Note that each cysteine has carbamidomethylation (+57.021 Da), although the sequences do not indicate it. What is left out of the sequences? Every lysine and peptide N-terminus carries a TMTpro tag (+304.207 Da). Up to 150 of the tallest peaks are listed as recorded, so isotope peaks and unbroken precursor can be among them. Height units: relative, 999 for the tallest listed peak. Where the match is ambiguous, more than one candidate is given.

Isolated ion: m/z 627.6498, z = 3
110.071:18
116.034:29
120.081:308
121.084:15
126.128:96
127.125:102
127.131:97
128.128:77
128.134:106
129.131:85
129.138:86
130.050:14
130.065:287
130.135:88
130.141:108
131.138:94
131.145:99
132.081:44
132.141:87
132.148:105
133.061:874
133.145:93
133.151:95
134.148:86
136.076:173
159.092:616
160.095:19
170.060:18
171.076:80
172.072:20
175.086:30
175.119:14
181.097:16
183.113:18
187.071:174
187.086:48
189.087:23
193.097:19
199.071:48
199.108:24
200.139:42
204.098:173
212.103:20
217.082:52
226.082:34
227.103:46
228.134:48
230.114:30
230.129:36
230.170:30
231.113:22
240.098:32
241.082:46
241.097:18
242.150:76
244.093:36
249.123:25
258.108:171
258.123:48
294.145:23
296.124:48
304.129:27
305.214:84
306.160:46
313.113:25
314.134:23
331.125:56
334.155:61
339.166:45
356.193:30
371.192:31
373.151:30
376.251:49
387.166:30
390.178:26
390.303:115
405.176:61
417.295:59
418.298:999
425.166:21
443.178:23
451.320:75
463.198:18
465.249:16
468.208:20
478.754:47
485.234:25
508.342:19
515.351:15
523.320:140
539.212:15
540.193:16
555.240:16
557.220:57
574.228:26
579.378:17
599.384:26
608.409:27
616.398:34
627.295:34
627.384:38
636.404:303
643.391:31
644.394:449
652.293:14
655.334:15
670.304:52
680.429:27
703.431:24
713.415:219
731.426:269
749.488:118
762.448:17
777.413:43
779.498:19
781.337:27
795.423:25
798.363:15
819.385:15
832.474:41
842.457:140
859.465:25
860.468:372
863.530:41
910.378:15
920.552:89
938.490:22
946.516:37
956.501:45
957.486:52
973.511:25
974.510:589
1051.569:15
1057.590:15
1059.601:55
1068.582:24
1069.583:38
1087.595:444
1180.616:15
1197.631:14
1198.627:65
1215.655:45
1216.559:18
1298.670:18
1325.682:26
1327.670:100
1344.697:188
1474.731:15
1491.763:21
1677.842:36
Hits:
- LPESENLQEFWAN	99%
Modifications: only the fixed ones; Formula: C79[13C]7H126N18[15N]2O27; Calculated monoisotopic mass: 1879.9277 Da; Matched intensity: 71%; Backbone bonds with an ion: 11 of 12; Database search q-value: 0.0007; Neutral mass: 1879.928 Da; Order not shown by the fragments: A12-N13
Annotation: 116.034 y1-NH3, 120.081 immonium F, 121.084 immonium F iso1, 126.128 reporter, 127.125 reporter, 127.131 reporter, 128.128 reporter, 128.134 reporter, 129.131 reporter, 129.138 reporter, 130.135 reporter, 130.141 reporter, 131.138 reporter, 131.145 reporter, 132.141 reporter, 132.148 reporter, 133.145 reporter, 133.151 reporter, 134.148 reporter, 159.092 immonium W, 160.095 immonium W iso1, 187.071 y2-NH3, 189.087 internal ES-CO, 199.071 internal ES-H2O, 199.108 internal PE-CO, 200.139 internal NL-CO, 204.098 y2, 217.082 internal ES, 226.082 internal EN-H2O, 227.103 internal PE, 228.134 internal NL, 230.114 internal QE-CO, 230.129 internal WA-CO, 240.098 internal QE-H2O, 242.150 internal LQ, 244.093 internal EN, 258.108 internal QE, 258.123 internal WA, 296.124 internal PES-H2O, 305.214 whole tag, 306.160 internal FW-CO, 313.113 internal SEN-H2O, 314.134 internal PES, 331.125 internal SEN, 334.155 internal FW, 356.193 internal NLQ, 371.192 internal LQE, 373.151 y3-NH3, 387.166 internal QEF-H2O, 390.178 y3, 390.303 a1, 405.176 internal QEF, 418.298 b1, 443.178 internal PESE, 463.198 internal EFW, 485.234 internal ENLQ, 515.351 b2, 557.220 internal PESEN, 616.398 a3, 644.394 b3, 670.304 internal PESENL, 703.431 a4, 713.415 b4-H2O, 731.426 b4, 832.474 a5, 842.457 b5-H2O, 860.468 b5, 946.516 a6, 956.501 b6-H2O, 957.486 b6-NH3, 974.510 b6, 1059.601 a7, 1069.583 b7-H2O, 1087.595 b7, 1198.627 b8-NH3, 1215.655 b8, 1327.670 b9-NH3, 1344.697 b9, 1474.731 b10-NH3, 1491.763 b10, 1677.842 b11

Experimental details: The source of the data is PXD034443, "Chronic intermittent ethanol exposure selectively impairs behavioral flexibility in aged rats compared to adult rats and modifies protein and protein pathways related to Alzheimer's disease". Taxonomy: Rattus norvegicus. Conditions of this sample: material: hippocampus; time: young adult (8 weeks old at start); tmt mix: ethanol gavage and water gavage rats; fraction: 19. The peptides come from proteins digested with trypsin. The instrument in this experiment was Q Exactive HF.